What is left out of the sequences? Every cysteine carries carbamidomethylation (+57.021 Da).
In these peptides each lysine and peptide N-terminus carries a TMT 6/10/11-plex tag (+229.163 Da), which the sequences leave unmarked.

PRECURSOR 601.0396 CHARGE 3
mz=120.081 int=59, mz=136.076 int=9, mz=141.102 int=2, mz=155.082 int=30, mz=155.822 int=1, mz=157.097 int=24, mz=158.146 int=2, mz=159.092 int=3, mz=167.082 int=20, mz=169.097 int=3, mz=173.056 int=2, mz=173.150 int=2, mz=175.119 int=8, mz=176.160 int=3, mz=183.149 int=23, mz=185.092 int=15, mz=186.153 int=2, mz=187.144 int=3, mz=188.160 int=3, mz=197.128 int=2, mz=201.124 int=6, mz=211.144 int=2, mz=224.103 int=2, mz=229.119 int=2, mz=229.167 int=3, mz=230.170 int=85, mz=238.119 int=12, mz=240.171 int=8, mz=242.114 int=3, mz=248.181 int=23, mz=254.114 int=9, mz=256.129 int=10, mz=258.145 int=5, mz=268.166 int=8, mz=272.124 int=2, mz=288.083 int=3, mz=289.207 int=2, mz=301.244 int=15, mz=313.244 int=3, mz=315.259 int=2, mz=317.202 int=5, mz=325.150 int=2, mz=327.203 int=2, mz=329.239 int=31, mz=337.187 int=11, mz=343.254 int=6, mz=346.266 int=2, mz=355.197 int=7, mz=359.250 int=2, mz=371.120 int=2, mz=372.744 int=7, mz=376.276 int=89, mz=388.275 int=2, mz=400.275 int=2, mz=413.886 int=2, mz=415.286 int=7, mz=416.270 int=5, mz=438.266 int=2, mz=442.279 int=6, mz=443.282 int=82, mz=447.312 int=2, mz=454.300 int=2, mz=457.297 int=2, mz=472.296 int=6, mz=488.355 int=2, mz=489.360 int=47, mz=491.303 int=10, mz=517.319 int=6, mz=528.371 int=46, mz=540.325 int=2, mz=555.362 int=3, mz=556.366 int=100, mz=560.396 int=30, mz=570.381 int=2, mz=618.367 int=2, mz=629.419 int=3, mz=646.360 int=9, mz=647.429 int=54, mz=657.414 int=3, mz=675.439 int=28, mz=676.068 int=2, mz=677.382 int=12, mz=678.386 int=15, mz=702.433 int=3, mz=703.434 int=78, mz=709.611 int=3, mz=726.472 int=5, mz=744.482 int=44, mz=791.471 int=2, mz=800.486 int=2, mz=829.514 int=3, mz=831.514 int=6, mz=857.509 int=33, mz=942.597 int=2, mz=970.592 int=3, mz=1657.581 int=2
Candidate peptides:
* VNLFPGLSPSALK [almost certain]
Formula: C79[13C]8H143N17[15N]2O21
Calculated monoisotopic mass: 1800.0915 Da
Intensity explained: 80%
Protein match: 182 kDa tankyrase-1-binding protein (Tnks1bp1, P58871)
Location: 1636-1648
Species: Mus musculus
Annotation:
376.28	y1
489.36	y2
560.40	y3
647.43	y4
744.48	y5
372.74	y5^2
831.51	y6
329.24	b1
443.28	b2
556.37	b3
703.43	b4
800.49	b5
857.51	b6
970.59	b7
359.25	y1-NH3
629.42	y4-H2O
726.47	y5-H2O
301.24	a1
415.29	a2
528.37	a3
675.44	a4
829.51	a6
942.60	a7
155.08	int(PG)
157.10	int(SP-CO)
167.08	int(SP-H2O)
185.09	int(SP)
201.12	int(LS)
238.12	int(PSA-H2O)
254.11	int(SPS-H2O)
256.13	int(PSA)
258.15	int(GLS)
268.17	int(PGL)
272.12	int(SPS)
355.20	int(PGLS)
120.08	imm. F
230.17	cleaved tag

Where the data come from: The sample is from Mus musculus. Sample conditions: material: liver. Cleavage enzyme: trypsin. Which instrument? Q Exactive HF.